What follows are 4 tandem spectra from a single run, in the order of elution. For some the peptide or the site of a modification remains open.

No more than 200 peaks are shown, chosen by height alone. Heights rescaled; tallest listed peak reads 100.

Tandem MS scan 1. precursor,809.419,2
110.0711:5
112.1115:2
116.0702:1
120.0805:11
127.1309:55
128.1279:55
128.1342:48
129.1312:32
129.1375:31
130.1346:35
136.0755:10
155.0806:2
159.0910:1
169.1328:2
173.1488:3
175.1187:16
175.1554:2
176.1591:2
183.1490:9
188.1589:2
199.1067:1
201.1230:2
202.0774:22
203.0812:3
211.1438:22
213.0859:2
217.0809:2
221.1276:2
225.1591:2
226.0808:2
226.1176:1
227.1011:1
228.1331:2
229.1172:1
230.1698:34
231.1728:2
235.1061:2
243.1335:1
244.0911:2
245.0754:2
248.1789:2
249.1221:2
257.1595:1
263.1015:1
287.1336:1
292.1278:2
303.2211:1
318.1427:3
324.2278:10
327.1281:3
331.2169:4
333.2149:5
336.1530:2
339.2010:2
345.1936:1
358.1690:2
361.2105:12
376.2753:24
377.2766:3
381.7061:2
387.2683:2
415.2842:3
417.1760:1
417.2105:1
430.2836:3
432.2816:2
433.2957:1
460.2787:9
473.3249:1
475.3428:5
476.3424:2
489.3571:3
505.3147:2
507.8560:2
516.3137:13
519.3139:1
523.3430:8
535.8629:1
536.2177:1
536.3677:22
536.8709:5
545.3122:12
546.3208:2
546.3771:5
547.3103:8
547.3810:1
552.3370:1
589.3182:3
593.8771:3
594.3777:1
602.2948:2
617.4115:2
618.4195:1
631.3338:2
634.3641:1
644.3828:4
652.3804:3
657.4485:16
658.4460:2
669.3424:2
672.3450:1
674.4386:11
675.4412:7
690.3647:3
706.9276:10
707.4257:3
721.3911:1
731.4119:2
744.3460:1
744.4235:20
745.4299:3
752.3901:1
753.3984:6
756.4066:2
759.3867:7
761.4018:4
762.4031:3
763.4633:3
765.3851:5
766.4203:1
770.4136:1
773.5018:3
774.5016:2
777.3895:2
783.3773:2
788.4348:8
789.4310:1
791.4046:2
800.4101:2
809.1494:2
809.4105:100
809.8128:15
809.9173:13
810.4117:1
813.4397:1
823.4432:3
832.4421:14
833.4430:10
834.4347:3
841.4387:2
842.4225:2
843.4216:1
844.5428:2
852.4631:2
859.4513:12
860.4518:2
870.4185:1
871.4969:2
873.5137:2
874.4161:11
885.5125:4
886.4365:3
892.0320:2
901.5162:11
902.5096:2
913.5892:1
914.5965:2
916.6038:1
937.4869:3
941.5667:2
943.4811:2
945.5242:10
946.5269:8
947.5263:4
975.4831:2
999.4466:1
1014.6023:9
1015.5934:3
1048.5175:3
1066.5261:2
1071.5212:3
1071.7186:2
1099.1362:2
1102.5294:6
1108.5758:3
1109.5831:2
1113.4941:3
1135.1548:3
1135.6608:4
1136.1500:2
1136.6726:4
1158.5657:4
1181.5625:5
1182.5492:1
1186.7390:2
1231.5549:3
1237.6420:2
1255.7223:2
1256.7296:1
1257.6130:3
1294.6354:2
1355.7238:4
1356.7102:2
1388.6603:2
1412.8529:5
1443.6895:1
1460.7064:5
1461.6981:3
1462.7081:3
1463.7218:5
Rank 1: [TMT6plex]-MVSPDN[Deamidated]LDELVR, 99%
Chemical formula: C66[13C]4H117N16[15N]O24S
Annotated peaks: reporter (127.1309); reporter (128.1279); reporter (128.1342); reporter (130.1346); whole tag (230.1698); reporter (129.1312); reporter (129.1375); y6 (744.4235); y1 (175.1187); y4 (516.3137); b1 (361.2105); y7 (859.4513); b6 (874.4161); b2 (460.2787); b3 (547.3103); b5 (759.3867); b8 (1102.5294); a1 (333.2149); y10 (1158.5657); y6 13C (745.4299); y9 (1071.5212); y3 (387.2683); a2 (432.2816); prec-H2O 2+ (800.4101); y5 (631.3338); y7-NH3 (842.4225); y7-H2O (841.4387); whole tag 13C (231.1728); y7 13C (860.4518); y2-NH3 (257.1595); y7-NH3 13C (843.4216); a3 (519.3139)

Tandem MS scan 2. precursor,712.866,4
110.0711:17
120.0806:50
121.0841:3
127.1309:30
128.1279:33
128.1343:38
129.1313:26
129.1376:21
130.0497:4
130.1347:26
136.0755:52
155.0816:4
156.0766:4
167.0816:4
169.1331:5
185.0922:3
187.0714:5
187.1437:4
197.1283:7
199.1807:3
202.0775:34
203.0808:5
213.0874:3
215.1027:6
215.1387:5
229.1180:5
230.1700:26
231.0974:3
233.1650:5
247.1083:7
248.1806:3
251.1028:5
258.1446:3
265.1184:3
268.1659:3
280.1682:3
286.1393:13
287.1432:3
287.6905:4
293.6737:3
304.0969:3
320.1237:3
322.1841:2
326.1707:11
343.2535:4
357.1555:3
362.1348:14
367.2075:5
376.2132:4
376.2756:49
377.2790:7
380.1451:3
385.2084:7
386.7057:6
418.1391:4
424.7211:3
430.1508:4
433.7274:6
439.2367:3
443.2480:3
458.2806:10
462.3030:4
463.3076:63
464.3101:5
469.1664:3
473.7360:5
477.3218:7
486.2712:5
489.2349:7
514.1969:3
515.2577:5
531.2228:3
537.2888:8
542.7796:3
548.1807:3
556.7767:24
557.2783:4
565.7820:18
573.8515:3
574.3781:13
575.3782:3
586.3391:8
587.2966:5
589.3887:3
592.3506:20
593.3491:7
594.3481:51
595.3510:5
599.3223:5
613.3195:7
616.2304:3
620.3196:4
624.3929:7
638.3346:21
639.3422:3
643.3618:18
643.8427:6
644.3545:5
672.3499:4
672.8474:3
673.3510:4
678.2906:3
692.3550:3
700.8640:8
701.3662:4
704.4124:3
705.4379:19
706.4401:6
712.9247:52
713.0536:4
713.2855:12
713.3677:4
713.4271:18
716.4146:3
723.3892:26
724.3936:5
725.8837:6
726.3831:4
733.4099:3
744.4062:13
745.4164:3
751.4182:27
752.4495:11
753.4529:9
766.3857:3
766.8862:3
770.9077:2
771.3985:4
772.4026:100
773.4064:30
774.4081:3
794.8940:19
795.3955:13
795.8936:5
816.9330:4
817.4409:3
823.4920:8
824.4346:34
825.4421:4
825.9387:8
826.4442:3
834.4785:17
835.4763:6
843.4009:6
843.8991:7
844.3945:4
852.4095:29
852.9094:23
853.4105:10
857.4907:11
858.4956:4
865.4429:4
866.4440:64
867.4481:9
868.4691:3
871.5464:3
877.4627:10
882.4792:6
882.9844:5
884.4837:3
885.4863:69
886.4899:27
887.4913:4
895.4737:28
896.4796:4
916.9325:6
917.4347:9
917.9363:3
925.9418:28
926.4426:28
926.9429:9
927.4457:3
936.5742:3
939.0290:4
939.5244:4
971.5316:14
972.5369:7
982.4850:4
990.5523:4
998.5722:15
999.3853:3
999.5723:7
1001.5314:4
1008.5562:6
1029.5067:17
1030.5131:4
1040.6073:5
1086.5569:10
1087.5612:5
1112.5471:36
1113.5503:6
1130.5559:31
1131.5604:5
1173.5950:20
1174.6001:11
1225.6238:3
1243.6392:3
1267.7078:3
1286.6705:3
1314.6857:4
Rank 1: [TMT6plex]-IDQGEIIFN[Deamidated]GMNISDHEIESK[TMT6plex], 90%
Chemical formula: C118[13C]8H200N28[15N]2O42S
Annotated peaks: b5 (772.4026); b6 (885.4863); y2 (463.3076); Imm-F (120.0806); y1 (376.2756); reporter (128.1343); reporter (128.1279); b5 13C (773.4064); reporter (127.1309); y13 2+ (852.4095); y14 2+ (925.9418); y14 2+ 13C (926.4426); b6 13C (886.4899); reporter (130.1347); whole tag (230.1700); reporter (129.1313); y13 2+ 13C (852.9094); reporter (129.1376); y3 (592.3506); y8 (1173.5950); y4 (705.4379); y12 2+ (794.8940); b4 (643.3618); y5 (834.4785); Imm-H (110.0711); b7 (998.5722); y6 (971.5316); y12 2+ 13C (795.3955); a5 (744.4062); y8 13C (1174.6001); a6 (857.4907); b2 (458.2806); y13 2+ 13C2 (853.4105); y7 (1086.5569); y14 2+ 13C2 (926.9429); y14-NH3 2+ (917.4347); y10 2+ (700.8640); b3 (586.3391); y6 13C (972.5369); b7 13C (999.5723); y13-H2O 2+ 13C (843.8991); y3 13C (593.3491); y1 13C (377.2790); y13-H2O 2+ (843.4009); y9 2+ (643.8427); y4 13C (706.4401); y14-H2O 2+ (916.9325); y5 13C (835.4763); y2 13C (464.3101); internal GE (187.0714); y7 13C (1087.5612); y6 2+ (486.2712); y8 2+ (587.2966); y12 2+ 13C2 (795.8936); internal N[Deamidated]GMN (418.1391); b6 13C2 (887.4913); y10 2+ 13C (701.3662); y15 2+ (982.4850); b1 (343.2535); y13-H2O 2+ 13C2 (844.3945); a6 13C (858.4956); b9-NH3 (1243.6392); y11 2+ 13C (766.8862); Imm-F 13C (121.0841); y14 2+ 13C3 (927.4457); y9 (1286.6705); a5 13C (745.4164); y11 2+ (766.3857); y14-NH3 2+ 13C (917.9363); y10-NH3 2+ (692.3550); b5 13C2 (774.4081); internal N[Deamidated]GM (304.0969); internal SDHE (469.1664); internal FN[Deamidated]G (320.1237)

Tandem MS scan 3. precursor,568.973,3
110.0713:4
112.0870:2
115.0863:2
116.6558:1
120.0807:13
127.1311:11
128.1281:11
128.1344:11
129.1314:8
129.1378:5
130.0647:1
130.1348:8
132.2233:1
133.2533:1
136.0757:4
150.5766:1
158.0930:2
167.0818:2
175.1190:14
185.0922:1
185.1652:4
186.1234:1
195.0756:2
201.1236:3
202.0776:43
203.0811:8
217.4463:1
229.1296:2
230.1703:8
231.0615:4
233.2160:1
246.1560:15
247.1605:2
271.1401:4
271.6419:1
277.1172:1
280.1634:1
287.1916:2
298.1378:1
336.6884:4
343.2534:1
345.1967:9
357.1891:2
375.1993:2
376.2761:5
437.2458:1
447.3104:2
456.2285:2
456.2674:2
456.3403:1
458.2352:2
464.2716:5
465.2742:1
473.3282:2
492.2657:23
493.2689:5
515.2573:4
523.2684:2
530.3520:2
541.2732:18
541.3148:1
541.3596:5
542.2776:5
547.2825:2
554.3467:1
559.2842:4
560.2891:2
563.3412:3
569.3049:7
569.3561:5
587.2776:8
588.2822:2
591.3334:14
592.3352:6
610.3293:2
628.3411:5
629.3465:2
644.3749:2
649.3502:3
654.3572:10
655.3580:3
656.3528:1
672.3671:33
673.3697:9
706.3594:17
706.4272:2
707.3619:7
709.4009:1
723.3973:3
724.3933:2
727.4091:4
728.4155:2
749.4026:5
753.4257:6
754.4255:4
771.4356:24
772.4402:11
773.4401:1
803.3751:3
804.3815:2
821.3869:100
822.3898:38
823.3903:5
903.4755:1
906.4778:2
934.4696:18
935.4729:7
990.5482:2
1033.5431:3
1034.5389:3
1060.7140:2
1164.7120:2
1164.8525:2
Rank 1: [TMT6plex]-DFVDDIVLTT[Dehydrated]EAR, 70%; else [TMT6plex]-DFVDDIVLT[Dehydrated]TEAR, 15%; else none of these, 15%
Annotated peaks for the leading candidate: b5 (821.3869); b5 13C (822.3898); y6 (672.3671); y7 (771.4356); b2 (492.2657); b6 (934.4696); y5-H2O (541.2732); b4 (706.3594); y2 (246.1560); b3 (591.3334); y1 (175.1190); Imm-F (120.0807); y7 13C (772.4402); reporter (128.1344); reporter (127.1311); reporter (128.1281); y6-H2O (654.3572); y6 13C (673.3697); b1 (345.1967); reporter (129.1314); reporter (130.1348); whole tag (230.1703); b4 13C (707.3619); b6 13C (935.4729); y7-H2O (753.4257); b3 13C (592.3352); a2 (464.2716); y5-H2O 13C (542.2776); reporter (129.1378); b5 13C2 (823.3903); b2 13C (493.2689); internal DD (231.0615); y5-H2O 2+ (271.1401); y6 2+ (336.6884); y7-H2O 13C (754.4255); y5 (559.2842); y6-H2O 13C (655.3580); b5-H2O (803.3751); b7 (1033.5431); b7 13C (1034.5389); a3 (563.3412); y1-NH3 (158.0930); a6 (906.4778); y2-NH3 (229.1296); b5-H2O 13C (804.3815); y4 (458.2352); Imm-R-NH3 (112.0870); y5 13C (560.2891); y3-H2O (357.1891); y3 (375.1993); y2 13C (247.1605); internal TT[Dehydrated]-H2O (167.0818); y5-H2O 2+ 13C (271.6419); y7 13C2 (773.4401); a2 13C (465.2742); internal TT[Dehydrated] (185.0922)

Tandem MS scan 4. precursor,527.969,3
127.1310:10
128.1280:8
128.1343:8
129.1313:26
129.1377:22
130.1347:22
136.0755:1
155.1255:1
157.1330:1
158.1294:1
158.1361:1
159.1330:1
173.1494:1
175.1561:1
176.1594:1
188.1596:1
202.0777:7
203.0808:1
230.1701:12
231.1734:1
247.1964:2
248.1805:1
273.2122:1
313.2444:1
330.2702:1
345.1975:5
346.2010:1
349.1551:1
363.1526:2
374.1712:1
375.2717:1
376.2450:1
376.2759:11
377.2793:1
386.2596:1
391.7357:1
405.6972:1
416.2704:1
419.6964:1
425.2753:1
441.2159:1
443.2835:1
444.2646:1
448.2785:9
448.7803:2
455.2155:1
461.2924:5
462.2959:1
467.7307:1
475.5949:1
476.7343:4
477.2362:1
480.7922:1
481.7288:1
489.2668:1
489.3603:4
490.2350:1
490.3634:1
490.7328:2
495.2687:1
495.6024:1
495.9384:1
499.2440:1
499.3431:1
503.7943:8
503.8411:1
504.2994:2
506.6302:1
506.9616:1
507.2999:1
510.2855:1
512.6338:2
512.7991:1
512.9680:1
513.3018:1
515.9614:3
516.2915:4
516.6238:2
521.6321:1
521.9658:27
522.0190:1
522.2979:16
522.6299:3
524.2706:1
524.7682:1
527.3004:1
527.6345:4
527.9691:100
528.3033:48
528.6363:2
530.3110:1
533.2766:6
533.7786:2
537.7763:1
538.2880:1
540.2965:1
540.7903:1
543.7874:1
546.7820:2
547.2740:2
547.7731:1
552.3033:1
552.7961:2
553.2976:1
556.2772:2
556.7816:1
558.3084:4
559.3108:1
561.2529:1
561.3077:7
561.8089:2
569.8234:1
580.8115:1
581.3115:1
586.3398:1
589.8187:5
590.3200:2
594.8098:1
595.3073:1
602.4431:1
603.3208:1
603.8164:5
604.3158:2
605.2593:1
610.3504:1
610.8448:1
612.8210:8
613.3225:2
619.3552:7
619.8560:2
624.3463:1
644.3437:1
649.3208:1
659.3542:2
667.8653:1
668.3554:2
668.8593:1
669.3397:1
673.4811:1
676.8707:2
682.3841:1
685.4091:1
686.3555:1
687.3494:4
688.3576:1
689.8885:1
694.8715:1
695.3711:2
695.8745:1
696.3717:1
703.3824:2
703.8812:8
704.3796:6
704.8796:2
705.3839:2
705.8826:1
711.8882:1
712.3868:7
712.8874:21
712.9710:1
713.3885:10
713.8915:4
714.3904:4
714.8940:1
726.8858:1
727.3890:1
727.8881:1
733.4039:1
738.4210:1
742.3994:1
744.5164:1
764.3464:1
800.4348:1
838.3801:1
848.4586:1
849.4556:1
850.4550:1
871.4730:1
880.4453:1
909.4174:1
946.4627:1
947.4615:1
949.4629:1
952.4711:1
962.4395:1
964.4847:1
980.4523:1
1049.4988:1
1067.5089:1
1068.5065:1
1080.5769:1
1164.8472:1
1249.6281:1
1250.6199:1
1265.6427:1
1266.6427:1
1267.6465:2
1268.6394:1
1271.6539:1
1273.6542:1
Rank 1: no peptide assigned

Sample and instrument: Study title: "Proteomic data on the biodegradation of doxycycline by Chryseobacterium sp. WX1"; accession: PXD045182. The sample originates from Chryseobacterium sp. P567. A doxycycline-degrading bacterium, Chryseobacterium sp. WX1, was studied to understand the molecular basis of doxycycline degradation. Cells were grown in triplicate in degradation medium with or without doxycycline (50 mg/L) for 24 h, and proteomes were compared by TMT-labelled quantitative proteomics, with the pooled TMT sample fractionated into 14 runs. Conditions of this sample: strain: WX1; material: cells; time: 24 h; medium: doxycycline degradation medium. Digestion: trypsin. Spectra were recorded on Orbitrap Exploris 480 using HCD fragmentation.